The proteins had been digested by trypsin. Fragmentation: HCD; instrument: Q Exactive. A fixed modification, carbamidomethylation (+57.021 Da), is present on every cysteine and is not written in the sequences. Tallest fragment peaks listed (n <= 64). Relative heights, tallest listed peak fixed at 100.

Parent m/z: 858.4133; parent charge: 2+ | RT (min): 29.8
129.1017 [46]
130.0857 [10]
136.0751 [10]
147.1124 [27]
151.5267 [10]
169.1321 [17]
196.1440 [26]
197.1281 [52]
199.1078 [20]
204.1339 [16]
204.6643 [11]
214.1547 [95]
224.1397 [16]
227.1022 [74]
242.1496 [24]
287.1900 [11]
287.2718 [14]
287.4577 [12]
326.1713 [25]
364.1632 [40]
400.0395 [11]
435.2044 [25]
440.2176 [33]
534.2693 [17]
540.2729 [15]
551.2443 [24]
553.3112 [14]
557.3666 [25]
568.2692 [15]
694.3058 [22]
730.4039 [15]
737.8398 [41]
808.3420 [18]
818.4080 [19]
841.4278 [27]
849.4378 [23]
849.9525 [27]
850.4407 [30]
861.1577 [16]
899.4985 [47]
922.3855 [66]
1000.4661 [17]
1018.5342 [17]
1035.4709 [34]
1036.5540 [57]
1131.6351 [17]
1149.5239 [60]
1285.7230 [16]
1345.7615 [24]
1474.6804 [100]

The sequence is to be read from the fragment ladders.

Converting the precursor at m/z 858.4133 (2+) to neutral mass gives 1714.812 Da.

y ladder, starting at 19.018 for water plus a proton, read from the C-terminus:
y1 147.1124: +128.0946 = K
y2 204.1339: +57.0215 = G
y3 364.1632: +160.0293 = C(+57.02)
y4 435.2044: +71.0412 = A
y5 534.2693: +99.0649 = V
y6 694.3058: +160.0365 = C(+57.02)
y7 808.3420: +114.0362 = N
y8 922.3855: +114.0435 = N
y9 1035.4709: +113.0854 = L/I
y10 1149.5239: +114.0530 = N
y? 1474.6804: +325.1565 = a gap of unknown composition
Delta (MH+ - last y): 241.14 = possibly L/I + Q (order not shown)

Together the steps give <241.14><325.1565>NLNNCVACGK, with each open stretch written as its mass. Read L as L or I.

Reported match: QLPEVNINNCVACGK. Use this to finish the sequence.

QL weighs 241.143, for the gap of 241.14.
PEV weighs 325.164, for the gap of 325.1565.
Calculated mass 1714.813 Da; observed 1714.812 Da.

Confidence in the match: firm
Annotation:
y1-H2O: 129.10
y1-NH3: 130.09
y1: 147.11
PE-CO internal: 199.11
y2: 204.13
a2: 214.15
b2-H2O: 224.14
PE internal: 227.10
b2: 242.15
PEV internal: 326.17
y3: 364.16
y4: 435.20
y5: 534.27
y6: 694.31
y13^2+: 737.84
y7: 808.34
y8: 922.39
y9: 1035.47
y10: 1149.52
y13: 1474.68